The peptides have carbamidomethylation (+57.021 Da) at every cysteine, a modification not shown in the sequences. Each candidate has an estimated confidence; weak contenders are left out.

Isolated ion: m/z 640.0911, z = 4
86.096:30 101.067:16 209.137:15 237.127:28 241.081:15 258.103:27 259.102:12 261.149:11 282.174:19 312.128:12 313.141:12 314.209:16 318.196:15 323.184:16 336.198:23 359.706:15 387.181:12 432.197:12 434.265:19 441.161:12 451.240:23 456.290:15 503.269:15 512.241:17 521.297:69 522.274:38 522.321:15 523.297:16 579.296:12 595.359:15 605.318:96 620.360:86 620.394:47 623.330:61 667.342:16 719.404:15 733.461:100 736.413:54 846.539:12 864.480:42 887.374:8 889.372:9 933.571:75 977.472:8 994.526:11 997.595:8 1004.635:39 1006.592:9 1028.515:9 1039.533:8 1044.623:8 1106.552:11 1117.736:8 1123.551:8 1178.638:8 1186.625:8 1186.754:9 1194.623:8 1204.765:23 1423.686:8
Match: HVVDATLQEEACSLASLLVSVTSK
Match confidence: good
Chemical formula: C109H185N29O39S; Monoisotopic mass: 2556.3105 Da; Explained intensity: 59%; Neutral mass: 2556.335 Da; Order not shown by the fragments: H1-V3, E9-A15, V21-K24
What each peak is: 86.096 = immonium L/I, 209.137 = a2+, 261.149 = y5++, 314.209 = int. SLL, 318.196 = b3-H2O+, 336.198 = b3+, 359.706 = b7-H2O++, 432.197 = int. ACSL, 434.265 = y4+, 451.240 = b4+, 521.297 = y5+, 522.274 = b5+, 605.318 = b6-H2O+, 620.360 = y6+, 623.330 = b6+, 733.461 = y7+, 736.413 = b7+, 846.539 = y8+, 864.480 = b8+, 933.571 = y9+

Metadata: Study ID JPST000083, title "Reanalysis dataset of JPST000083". Organism: Homo sapiens. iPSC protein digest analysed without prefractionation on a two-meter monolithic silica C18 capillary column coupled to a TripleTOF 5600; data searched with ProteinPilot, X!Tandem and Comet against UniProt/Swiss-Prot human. The sample: strain: 414C2 induced pluripotent stem cell line; material: cells. The protease used was trypsin. Recorded on TripleTOF 5600.